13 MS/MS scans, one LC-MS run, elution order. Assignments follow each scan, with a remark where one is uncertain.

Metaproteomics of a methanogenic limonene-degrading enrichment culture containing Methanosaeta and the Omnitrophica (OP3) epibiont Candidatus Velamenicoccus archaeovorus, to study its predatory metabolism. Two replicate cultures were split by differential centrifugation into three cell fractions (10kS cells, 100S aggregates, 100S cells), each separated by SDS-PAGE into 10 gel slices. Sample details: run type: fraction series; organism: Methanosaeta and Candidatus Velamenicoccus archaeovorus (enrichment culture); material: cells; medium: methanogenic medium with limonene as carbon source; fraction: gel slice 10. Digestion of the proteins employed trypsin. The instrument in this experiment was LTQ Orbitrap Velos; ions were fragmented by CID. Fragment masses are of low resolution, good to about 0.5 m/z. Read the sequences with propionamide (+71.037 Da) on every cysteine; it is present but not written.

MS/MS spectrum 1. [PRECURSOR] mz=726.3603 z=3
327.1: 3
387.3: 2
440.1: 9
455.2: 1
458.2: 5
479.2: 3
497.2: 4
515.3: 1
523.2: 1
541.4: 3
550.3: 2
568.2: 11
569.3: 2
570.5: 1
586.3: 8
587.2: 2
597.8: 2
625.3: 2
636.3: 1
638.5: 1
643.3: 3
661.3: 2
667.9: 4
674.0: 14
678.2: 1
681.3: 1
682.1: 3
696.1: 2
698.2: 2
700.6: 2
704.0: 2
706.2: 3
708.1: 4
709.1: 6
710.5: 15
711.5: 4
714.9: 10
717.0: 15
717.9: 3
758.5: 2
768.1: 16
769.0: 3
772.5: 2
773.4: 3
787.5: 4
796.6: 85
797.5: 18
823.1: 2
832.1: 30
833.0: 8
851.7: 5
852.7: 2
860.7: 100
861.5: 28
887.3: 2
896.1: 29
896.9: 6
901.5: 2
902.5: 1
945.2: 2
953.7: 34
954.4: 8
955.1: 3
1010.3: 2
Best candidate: GTIDAGAGN[Deamidated]GSSVAVSADKENKK
How sure: 85%
Other contenders: GTIDAGAGNGSSVAVSADKEN[Deamidated]KK (prob. 5%)
Fragment assignments for the leading candidate: 860.7 y18++, 796.6 y16++, 953.7 y20++, 832.1 y17++, 896.1 y19++, 768.1 y15++, 710.5 y14++, 568.2 b7-H2O or y18-H2O+++, 440.1 b5-H2O, 586.3 b7, 458.2 b5, 497.2 b6-H2O, 643.3 b8, 625.3 b8-H2O, 587.2 b7 isotope

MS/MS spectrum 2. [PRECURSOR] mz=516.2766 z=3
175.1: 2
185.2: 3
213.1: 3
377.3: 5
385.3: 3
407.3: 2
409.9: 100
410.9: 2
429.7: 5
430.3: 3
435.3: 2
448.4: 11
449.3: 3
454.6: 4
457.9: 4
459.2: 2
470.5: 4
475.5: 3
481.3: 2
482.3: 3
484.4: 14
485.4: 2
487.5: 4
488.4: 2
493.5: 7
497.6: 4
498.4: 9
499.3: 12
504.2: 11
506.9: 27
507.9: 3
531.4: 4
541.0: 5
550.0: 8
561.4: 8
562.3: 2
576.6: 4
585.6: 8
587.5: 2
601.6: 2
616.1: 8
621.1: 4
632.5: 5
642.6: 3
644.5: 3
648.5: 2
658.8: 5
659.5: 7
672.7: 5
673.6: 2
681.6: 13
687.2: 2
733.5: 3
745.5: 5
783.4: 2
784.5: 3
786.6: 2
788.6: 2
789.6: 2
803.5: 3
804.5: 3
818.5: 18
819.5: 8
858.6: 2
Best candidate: ARLSANEATAIAAMR picked at isotope +1
How sure: 98%
Fragment assignments: 484.4 b10-H2O++, 499.3 b5, 448.4 y4, 550.0 b11++, 561.4 y5, 377.3 y3, 632.5 y6, 449.3 y4 isotope, 482.3 b5-NH3, 733.5 y7, 481.3 b5-H2O, 407.3 b8++, 562.3 y5 isotope, 175.1 y1

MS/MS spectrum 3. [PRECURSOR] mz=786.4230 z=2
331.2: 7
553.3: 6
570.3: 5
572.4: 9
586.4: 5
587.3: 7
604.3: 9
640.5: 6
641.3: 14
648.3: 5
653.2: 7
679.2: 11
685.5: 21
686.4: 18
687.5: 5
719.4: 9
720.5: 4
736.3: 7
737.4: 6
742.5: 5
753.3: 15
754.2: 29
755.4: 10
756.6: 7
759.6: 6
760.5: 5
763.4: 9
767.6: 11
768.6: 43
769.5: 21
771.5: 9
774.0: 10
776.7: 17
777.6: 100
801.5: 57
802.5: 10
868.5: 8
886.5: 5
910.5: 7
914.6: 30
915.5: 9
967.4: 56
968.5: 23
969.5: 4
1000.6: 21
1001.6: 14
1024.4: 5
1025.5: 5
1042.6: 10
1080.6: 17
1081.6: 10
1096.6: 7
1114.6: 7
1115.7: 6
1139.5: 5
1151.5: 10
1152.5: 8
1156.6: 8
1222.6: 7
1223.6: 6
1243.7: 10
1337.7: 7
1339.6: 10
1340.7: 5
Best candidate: QSLSNQLN[Deamidated]NLQIAK
How sure: 90%
Other contenders: QSLSNQLNN[Deamidated]LQIAK (prob. 10%)
Fragment assignments for the leading candidate: 777.6 p-H2O++, 801.5 y7, 914.6 y8, 1000.6 b9, 686.4 y6, 641.3 b6-NH3, 1001.6 b9 isotope, 679.2 y12++, 802.5 y7 isotope, 1243.7 y11, 1042.6 y9, 771.5 b7, 572.4 y5, 915.5 y8 isotope, 1156.6 y10, 868.5 b8-H2O, 1337.7 b12-NH3, 1096.6 b10-NH3, 331.2 y3, 886.5 b8, 687.5 y6 isotope

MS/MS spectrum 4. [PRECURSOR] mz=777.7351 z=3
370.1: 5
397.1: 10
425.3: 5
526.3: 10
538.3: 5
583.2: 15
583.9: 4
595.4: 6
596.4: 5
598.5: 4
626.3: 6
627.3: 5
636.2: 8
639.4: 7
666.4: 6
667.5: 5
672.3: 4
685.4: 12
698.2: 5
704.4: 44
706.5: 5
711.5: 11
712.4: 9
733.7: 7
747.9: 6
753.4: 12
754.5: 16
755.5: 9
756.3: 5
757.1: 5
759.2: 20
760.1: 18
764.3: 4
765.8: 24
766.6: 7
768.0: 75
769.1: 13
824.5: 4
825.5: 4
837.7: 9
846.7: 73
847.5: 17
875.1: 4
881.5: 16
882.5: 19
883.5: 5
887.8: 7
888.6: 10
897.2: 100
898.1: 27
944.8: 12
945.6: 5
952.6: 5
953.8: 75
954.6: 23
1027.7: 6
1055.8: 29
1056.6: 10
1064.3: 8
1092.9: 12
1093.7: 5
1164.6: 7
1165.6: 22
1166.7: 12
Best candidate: GYGFITPENGKDVFVHHTAIK picked at isotope +1
How sure: 60%
Other contenders: GYGFITPEN[Deamidated]GKDVFVHHTAIK (prob. 35%)
Fragment assignments for the leading candidate: 897.2 y16++, 953.8 y17++, 846.7 y15++, 704.4 y19+++, 1055.8 y19++, 754.5 b14-H2O++, 881.5 b16++, 583.2 b11++, 1092.9 b20++, 526.3 y9++ or y14-H2O+++, 636.2 y17+++, 639.4 b6, 733.7 y13++, 1164.6 b11, 952.6 y8, 425.3 b4, 538.3 b5, 706.5 y6, 583.9 y10++

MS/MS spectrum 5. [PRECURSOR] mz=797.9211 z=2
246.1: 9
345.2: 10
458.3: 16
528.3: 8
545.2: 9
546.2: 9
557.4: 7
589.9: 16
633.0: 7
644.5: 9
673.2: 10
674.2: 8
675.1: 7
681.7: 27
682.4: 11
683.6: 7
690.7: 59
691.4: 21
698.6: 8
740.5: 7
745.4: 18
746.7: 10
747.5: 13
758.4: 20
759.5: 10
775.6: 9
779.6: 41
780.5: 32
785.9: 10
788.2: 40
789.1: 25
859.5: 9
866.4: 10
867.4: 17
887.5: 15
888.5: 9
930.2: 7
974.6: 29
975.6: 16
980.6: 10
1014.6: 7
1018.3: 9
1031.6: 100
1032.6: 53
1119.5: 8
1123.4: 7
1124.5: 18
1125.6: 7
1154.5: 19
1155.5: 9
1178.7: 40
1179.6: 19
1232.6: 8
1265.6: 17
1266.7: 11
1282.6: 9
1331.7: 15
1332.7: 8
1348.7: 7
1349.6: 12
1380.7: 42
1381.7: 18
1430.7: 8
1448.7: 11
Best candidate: TIN[Deamidated]SFGSENSVLVVK
How sure: 90%
Fragment assignments: 1031.6 y10, 690.7 y13++, 1032.6 y10 isotope, 1380.7 y13, 1178.7 y11, 974.6 y9, 758.4 y7, 1179.6 y11 isotope, 1381.7 y13 isotope, 1265.6 y12, 458.3 y4, 975.6 y9 isotope, 589.9 y11++, 887.5 y8, 1331.7 b13-H2O, 747.5 y14++, 1349.6 b13, 1448.7 b14, 1266.7 y12 isotope, 759.5 y7 isotope, 345.2 y3, 246.1 y2, 888.5 y8 isotope, 644.5 y6, 1332.7 b13-H2O isotope, 1430.7 b14-H2O, 1232.6 b12-H2O, 1119.5 b11-H2O, 557.4 y5, 1014.6 y10-NH3, 740.5 y7-H2O

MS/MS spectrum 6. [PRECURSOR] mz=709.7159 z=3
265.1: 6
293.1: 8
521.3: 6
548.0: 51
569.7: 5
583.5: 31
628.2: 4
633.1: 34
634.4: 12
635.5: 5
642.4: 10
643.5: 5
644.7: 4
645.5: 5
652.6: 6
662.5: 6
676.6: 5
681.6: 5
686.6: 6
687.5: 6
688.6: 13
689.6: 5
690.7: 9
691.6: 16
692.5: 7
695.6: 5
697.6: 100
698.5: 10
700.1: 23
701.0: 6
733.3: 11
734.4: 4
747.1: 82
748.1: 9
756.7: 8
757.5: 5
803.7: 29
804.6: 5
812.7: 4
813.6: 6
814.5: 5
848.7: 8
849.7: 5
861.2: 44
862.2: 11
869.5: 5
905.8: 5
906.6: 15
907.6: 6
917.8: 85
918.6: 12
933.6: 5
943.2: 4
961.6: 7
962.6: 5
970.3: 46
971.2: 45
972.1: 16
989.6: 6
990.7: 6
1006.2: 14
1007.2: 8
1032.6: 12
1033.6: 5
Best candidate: YELDLVEVAPQVKPPVCR picked at isotope +1
How sure: 99%
Fragment assignments: 697.6 y12++, 917.8 y16++, 747.1 y13++, 548.0 y9++, 861.2 y15++, 633.1 y11++, 583.5 y10++, 803.7 y14++, 688.6 y12-H2O++, 634.4 b5, 1032.6 b9, 733.3 b6, 642.4 y5, 293.1 b2, 961.6 b8, 521.3 b4, 265.1 a2, 1033.6 b9 isotope, 869.5 y7, 962.6 b8 isotope, 635.5 b5 isotope, 643.5 y5 isotope, 734.4 b6 isotope

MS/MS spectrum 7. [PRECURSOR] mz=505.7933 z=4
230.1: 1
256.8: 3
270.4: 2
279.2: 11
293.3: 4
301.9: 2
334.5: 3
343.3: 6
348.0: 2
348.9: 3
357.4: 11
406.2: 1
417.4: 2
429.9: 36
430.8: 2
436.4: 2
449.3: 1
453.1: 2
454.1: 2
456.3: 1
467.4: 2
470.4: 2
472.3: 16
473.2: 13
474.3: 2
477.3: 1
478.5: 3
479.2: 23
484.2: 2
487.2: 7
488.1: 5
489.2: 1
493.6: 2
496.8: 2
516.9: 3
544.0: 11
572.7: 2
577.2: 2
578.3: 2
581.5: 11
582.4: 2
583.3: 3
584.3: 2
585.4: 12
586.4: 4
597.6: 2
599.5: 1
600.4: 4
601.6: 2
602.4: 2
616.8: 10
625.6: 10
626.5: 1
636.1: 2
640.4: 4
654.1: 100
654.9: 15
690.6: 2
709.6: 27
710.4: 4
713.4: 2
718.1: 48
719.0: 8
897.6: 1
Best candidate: TKEIIQGYIDLRDILTK picked at isotope +1
How sure: 99%
Fragment assignments: 654.1 y11++, 718.1 y12++, 429.9 y7++, 479.2 y12+++, 472.3 b4, 585.4 b5, 581.5 b10++, 544.0 y9++, 357.4 b6++, 616.8 y10-NH3++ or y10-H2O++, 625.6 y10++, 487.2 y8++, 343.3 y3-H2O, 293.3 b5++, 586.4 b5 isotope, 467.4 b8++, 713.4 b6

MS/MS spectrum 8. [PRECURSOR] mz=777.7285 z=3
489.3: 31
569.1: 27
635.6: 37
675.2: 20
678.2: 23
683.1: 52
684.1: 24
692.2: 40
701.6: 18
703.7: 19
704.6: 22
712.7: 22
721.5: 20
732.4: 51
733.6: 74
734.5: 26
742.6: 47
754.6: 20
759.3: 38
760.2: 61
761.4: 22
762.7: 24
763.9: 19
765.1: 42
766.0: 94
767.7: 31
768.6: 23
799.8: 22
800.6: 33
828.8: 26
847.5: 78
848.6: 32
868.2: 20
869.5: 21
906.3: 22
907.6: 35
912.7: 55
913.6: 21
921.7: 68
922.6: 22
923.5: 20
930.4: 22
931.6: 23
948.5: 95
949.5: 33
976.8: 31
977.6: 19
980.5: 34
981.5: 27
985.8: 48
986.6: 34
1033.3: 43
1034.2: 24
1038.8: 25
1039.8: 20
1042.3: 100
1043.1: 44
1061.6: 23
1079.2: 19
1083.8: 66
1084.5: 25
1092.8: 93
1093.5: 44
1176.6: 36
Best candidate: VHGGLGTVN[Deamidated]ATFDLTDGWQLTK
How sure: 55%
Other contenders: VHGGLGTVNATFDLTDGWQLTK picked at isotope +1 (prob. 35%)
Fragment assignments for the leading candidate: 948.5 y8, 847.5 y7, 732.4 y6, 985.8 b19++, 1176.6 y10, 949.5 y8 isotope, 800.6 b16++, 848.6 y7 isotope, 489.3 y4, 828.8 b17++, 1061.6 y9, 930.4 y8-H2O, 721.5 b8

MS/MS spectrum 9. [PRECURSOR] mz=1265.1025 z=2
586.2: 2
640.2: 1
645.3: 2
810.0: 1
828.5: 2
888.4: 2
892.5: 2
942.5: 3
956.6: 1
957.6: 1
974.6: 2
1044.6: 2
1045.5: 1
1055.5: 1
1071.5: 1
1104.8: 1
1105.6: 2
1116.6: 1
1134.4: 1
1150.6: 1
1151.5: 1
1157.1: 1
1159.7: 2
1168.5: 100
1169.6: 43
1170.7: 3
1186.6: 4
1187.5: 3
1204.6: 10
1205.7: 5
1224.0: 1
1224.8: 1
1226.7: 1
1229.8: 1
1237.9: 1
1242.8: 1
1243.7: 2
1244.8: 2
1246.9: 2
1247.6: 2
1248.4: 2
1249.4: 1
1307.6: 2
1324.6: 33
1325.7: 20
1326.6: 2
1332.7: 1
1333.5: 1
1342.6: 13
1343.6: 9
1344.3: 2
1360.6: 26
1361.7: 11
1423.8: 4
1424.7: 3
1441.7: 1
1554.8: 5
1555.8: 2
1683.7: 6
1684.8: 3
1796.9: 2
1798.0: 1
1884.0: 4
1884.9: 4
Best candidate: STQDNVSLEMVGVPENEIFTYR picked at isotope +1
How sure: 99%
Fragment assignments: 1168.5 y9, 1169.6 y9 isotope, 1324.6 y11, 1360.6 b13, 1325.7 y11 isotope, 1342.6 b13-H2O, 1361.7 b13 isotope, 1204.6 b11, 1205.7 b11 isotope, 1554.8 y13, 1186.6 b11-H2O, 1884.9 y16 isotope, 1423.8 y12, 1884.0 y16, 1424.7 y12 isotope, 942.5 y7, 1796.9 y15, 1555.8 y13 isotope, 1307.6 y11-NH3, 1243.7 b12-H2O, 974.6 b9, 1244.8 b12-H2O isotope, 1798.0 y15 isotope, 1071.5 y8

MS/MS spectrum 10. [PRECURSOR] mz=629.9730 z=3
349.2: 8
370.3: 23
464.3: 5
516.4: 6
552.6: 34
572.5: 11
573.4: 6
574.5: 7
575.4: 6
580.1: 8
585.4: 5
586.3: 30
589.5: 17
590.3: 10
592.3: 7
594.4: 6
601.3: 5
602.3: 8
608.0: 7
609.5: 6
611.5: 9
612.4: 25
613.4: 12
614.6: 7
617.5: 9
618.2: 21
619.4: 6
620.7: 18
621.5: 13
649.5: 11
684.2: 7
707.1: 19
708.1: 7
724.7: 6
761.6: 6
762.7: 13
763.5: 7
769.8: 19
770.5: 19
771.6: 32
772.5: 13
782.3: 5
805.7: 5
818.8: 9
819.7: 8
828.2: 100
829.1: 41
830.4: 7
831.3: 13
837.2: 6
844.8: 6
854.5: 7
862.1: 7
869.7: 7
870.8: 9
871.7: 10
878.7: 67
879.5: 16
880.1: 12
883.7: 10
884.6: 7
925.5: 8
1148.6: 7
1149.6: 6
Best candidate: MTLEDKIMADFKDAMK picked at isotope +1
How sure: 99%
Fragment assignments: 828.2 y14++, 878.7 y15++, 552.6 y14+++, 771.6 y13++, 586.3 y15+++, 370.3 y6++, 707.1 y12++, 769.8 b13++, 831.3 b7, 649.5 y11++, 590.3 b5, 870.8 b15++, 925.5 y8, 349.2 y3, 854.5 y7, 1148.6 b10, 592.3 y5, 1149.6 b10 isotope, 585.4 y10++, 464.3 y4

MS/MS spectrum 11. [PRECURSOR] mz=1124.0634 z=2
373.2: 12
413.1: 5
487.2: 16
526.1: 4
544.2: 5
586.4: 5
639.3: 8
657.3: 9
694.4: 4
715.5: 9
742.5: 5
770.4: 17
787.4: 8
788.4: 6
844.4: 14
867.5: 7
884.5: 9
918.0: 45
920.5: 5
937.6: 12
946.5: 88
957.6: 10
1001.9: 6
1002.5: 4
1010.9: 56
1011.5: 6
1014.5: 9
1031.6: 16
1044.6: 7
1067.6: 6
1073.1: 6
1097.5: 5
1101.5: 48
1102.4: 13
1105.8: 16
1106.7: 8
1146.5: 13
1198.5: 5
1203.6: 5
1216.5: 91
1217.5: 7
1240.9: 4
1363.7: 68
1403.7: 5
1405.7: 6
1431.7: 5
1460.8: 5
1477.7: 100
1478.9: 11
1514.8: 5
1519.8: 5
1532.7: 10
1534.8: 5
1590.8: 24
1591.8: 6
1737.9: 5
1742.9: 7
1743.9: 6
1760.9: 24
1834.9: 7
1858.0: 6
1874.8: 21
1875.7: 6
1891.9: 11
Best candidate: IIEGPFLNFN[Deamidated]GSIEEVNPEK
How sure: 99%
Fragment assignments: 1477.7 y13, 1216.5 y11, 946.5 y17++, 1363.7 y12, 1010.9 y18++, 1101.5 y10, 918.0 y16++, 1590.8 y14, 1760.9 b16, 1874.8 b17 or y17-NH3, 770.4 b7, 487.2 y4, 1031.6 b9, 844.4 y7, 1102.4 y10 isotope, 1146.5 b10, 373.2 y3, 937.6 y17-H2O++, 1478.9 y13 isotope, 1891.9 y17, 1532.7 b14, 957.6 y8, 884.5 b8, 657.3 b6, 715.5 y6, 1014.5 b9-NH3, 639.3 b6-H2O, 1217.5 y11 isotope, 1834.9 y16, 1044.6 y9, 867.5 b8-NH3, 1742.9 b16-H2O, 1591.8 y14 isotope, 1858.0 b17-NH3, 1067.6 y19++, 586.4 y5, 1737.9 y15, 742.5 a7, 1460.8 y13-NH3, 1203.6 b11, 1514.8 b14-H2O, 1403.7 b13, 1198.5 y11-H2O, 413.1 b4

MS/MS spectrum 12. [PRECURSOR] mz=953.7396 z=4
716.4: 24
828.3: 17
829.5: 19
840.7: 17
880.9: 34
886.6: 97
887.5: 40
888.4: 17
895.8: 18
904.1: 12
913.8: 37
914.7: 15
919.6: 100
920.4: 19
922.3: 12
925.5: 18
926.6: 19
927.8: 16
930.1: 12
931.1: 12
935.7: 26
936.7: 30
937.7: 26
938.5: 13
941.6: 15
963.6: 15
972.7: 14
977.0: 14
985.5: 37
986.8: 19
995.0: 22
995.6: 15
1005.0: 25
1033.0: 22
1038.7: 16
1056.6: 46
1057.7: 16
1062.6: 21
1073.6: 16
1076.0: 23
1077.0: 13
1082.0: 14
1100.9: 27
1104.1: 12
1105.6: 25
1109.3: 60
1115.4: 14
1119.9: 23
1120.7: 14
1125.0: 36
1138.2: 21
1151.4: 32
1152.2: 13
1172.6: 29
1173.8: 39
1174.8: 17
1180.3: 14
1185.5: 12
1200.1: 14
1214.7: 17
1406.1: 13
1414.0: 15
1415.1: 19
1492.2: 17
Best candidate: GIANVATGFLEVPQTIGQEWKESN[Deamidated]NAAVGIFAGFFK
How sure: 35%
Other contenders: GIANVATGFLEVPQTIGQEWKESNN[Deamidated]AAVGIFAGFFK (prob. 20%); GIANVATGFLEVPQTIGQ[Deamidated]EWKESNNAAVGIFAGFFK (prob. 10%); GIANVATGFLEVPQTIGQEWKESNNAAVGIFAGFFK picked at isotope +1 (prob. 5%)
Fragment assignments for the leading candidate: 886.6 y8, 1056.6 y10, 887.5 y8 isotope, 985.5 y9, 913.8 y25+++, 880.9 y24+++, 1172.6 b12, 716.4 y6, 926.6 b10-H2O, 829.5 y7, 1492.2 b29++, 1057.7 y10 isotope, 1073.6 b11, 963.6 b19++

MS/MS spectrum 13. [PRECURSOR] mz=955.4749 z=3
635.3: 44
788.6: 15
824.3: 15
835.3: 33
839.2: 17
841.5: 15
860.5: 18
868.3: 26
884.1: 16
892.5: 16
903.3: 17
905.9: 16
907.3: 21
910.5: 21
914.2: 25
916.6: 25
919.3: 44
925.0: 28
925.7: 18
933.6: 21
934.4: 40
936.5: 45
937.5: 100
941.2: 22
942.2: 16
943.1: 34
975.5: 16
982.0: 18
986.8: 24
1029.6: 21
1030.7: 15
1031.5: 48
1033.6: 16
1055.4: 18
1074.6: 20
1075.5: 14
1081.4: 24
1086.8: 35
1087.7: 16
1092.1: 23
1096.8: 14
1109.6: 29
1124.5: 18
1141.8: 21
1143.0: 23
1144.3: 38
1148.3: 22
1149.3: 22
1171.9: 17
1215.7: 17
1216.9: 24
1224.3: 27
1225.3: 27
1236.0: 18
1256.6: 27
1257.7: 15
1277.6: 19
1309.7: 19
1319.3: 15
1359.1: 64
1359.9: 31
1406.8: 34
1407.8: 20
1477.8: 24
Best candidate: DISVYIN[Deamidated]SPGGSVTSGLAIYDTMQFVK picked at isotope +1
How sure: 80%
Other contenders: DISVYINSPGGSVTSGLAIYDTMQFVK picked at isotope +2 (prob. 10%)
Fragment assignments for the leading candidate: 937.5 y18++, 1359.1 b26++, 1031.5 y8, 1086.8 y21++, 868.3 y7, 1029.6 y20++, 1236.0 b24++, 860.5 b18++, 1215.7 y10, 1171.9 b23++